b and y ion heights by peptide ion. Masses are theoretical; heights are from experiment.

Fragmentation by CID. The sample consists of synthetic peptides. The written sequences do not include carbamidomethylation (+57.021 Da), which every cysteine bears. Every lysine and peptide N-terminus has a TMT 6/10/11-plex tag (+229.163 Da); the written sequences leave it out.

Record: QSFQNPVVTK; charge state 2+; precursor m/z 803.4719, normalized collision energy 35
• 358.229  23 b1
• 376.276  25 y1
• 445.261  15 b2
• 477.323  62 y2
• 576.392  41 y3
• 592.329  20 b3
• 675.460  7 y4
• 720.388  44 b4
• 772.513  100 y5
• 834.431  89 b5
• 886.556  34 y6
• 931.484  6 b6
• 1014.615  19 y7
• 1030.552  31 b7
• 1129.620  41 b8
• 1161.683  15 y8
• 1230.668  16 b9
• 1248.715  36 y9

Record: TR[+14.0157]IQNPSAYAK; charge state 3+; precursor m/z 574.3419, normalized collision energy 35
• 188.642  2 y1++
• 251.171  5 b2++
• 305.692  3 y3++
• 307.713  4 b3++
• 331.218  4 b1
• 341.210  2 y4++
• 371.742  16 b4++
• 376.276  53 y1
• 384.726  2 y5++
• 428.764  58 b5++
• 433.253  17 y6++
• 447.313  89 y2
• 477.290  21 b6++
• 490.274  8 y7++
• 501.335  14 b2
• 520.806  61 b7++
• 556.325  71 b8++
• 610.376  100 y3
• 614.419  3 b3
• 637.856  47 b9++
• 673.375  30 b10++
• 681.413  78 y4
• 695.904  4 y10++
• 742.477  14 b4
• 768.445  26 y5
• 856.520  23 b5
• 865.498  45 y6
• 979.541  3 y7
• 1040.605  3 b7
• 1107.600  1 y8
• 1111.642  9 b8
• 1220.684  1 y9
• 1274.705  3 b9
• 1345.743  2 b10

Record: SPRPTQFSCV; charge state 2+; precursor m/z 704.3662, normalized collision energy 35
• 278.117  20 y2
• 317.202  40 b1
• 365.149  7 y3
• 448.761  20 b6++
• 522.295  20 b7++
• 565.811  40 b8++
• 570.356  40 b3
• 640.276  7 y5
• 645.827  100 b9++
• 768.457  7 b5
• 838.376  33 y7
• 896.515  20 b6
• 1043.583  27 b7
• 1091.530  100 y9
• 1130.616  33 b8

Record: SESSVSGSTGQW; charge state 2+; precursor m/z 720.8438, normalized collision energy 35
• 205.097  2 y1
• 317.202  5 b1
• 333.156  14 y2
• 390.177  22 y3
• 446.245  16 b2
• 491.225  41 y4
• 533.277  16 b3
• 578.257  23 y5
• 620.309  76 b4
• 635.278  67 y6
• 806.409  87 b6
• 821.379  8 y8
• 863.431  45 b7
• 908.411  13 y9
• 950.463  100 b8
• 995.443  12 y10
• 1051.510  60 b9
• 1108.532  36 b10
• 1124.485  2 y11
• 1236.591  46 b11

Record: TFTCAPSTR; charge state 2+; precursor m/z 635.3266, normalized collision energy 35
• 230.629  25 y4++
• 276.167  4 y2
• 331.218  29 b1
• 346.163  2 y6++
• 363.199  2 y3
• 460.251  35 y4
• 478.286  21 b2
• 531.289  18 y5
• 579.334  19 b3
• 691.319  24 y6
• 739.365  47 b4
• 792.367  40 y7
• 810.402  100 b5
• 907.455  2 b6
• 939.435  52 y8
• 994.487  14 b7
• 1095.534  17 b8

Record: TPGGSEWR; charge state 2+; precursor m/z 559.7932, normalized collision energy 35
• 175.119  5 y1
• 331.218  32 b1
• 361.198  100 y2
• 428.271  1 b2
• 542.314  5 b4
• 629.346  5 b5
• 691.316  2 y6
• 758.388  85 b6
• 788.369  52 y7
• 944.468  7 b7

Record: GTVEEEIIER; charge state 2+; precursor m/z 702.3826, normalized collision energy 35
• 287.192  13 b1
• 304.162  3 y2
• 388.239  14 b2
• 417.246  6 y3
• 459.232  6 y7++
• 487.308  17 b3
• 530.330  64 y4
• 559.290  1 y9++
• 616.350  53 b4
• 659.372  45 y5
• 745.393  47 b5
• 788.415  40 y6
• 874.436  100 b6
• 917.457  18 y7
• 987.520  60 b7
• 1016.526  14 y8
• 1100.604  36 b8
• 1117.573  8 y9
• 1229.646  62 b9

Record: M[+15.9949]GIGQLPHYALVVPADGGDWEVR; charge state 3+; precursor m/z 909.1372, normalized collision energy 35
• 540.297  11 b8++
• 547.311  1 b3
• 551.252  1 y10++
• 589.309  11 y4
• 600.786  1 y11++
• 621.829  23 b9++
• 657.347  40 b10++
• 704.336  1 y5
• 713.889  81 b11++
• 732.391  7 b5
• 742.381  1 y14++
• 761.358  2 y6
• 763.424  98 b12++
• 812.958  75 b13++
• 818.379  16 y7
• 823.912  1 y15++
• 845.475  21 b6
• 861.484  3 b14++
• 892.442  1 y16++
• 933.406  6 y8
• 940.968  2 y17++
• 942.528  1 b7
• 954.516  6 b16++
• 997.510  1 y18++
• 1004.443  3 y9
• 1011.538  1 b18++
• 1069.051  2 b19++
• 1079.587  3 b8
• 1101.496  100 y10
• 1200.564  28 y11
• 1226.612  2 b21++
• 1276.146  2 b22++
• 1299.633  11 y12
• 1412.717  5 y13
• 1483.754  4 y14
• 1646.817  1 y15